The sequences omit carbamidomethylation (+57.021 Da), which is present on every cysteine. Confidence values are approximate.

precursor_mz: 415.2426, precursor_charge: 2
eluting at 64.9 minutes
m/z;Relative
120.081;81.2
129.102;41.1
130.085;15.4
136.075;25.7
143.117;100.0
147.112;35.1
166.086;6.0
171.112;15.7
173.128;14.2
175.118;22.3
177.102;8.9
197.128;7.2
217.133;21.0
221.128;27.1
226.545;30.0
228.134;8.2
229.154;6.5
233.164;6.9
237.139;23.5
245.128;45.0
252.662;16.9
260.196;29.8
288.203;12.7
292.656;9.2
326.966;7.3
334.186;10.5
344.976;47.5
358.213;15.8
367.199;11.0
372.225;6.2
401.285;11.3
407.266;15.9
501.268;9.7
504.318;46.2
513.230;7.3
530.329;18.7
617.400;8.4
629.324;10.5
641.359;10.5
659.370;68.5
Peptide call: GIEELLR
Confidence: 0.70
Lower-ranked matches: GIEELIR, probability 0.25
Observed mass: 828.471 Da
Ions assigned (first sequence): y1+ (175.12) | y2+ (288.20) | y3+ (401.29) | y4+ (530.33) | y5+ (659.37) | b2+ (171.11) | y5-H2O+ (641.36) | a2+ (143.12)

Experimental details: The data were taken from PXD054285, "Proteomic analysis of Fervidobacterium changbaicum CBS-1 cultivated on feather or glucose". This one is from Fervidobacterium changbaicum. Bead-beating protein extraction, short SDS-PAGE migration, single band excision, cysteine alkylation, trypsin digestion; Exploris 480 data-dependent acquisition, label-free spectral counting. Protease: trypsin. The mass spectrometer was Orbitrap Exploris 480.